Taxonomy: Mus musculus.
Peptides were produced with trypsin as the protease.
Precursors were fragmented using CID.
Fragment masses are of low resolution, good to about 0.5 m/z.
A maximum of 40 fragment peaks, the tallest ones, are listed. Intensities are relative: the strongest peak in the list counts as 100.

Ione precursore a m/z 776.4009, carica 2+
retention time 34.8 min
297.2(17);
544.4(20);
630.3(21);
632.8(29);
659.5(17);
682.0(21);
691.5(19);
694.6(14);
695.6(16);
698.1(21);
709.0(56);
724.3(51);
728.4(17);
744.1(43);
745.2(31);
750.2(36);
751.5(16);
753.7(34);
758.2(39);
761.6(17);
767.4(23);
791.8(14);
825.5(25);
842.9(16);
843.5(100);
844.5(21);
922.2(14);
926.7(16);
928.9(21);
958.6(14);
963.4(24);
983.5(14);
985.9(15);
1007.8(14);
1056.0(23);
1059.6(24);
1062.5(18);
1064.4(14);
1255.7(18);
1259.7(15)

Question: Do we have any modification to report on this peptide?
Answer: Yes; a heavy SILAC label on K9 and a heavy SILAC label on K14.

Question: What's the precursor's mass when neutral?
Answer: Take the m/z, subtract 1.00728, multiply what remains by 2, and you get 1550.787 Da.

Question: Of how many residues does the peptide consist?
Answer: Peptide length = 14 residues.

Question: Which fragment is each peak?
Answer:
297.2 y3
630.3 y12²⁺
659.5 y6
728.4 y7-H2O
767.4 precursor-H2O²⁺
825.5 y8-H2O
843.5 y8
844.5 y8 13C
958.6 y9
1059.6 y10
1255.7 b11
1259.7 y12

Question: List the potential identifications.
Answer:
1) YESLTDPSK(+6)LDSGK(+6), near certain

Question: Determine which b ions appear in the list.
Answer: b11.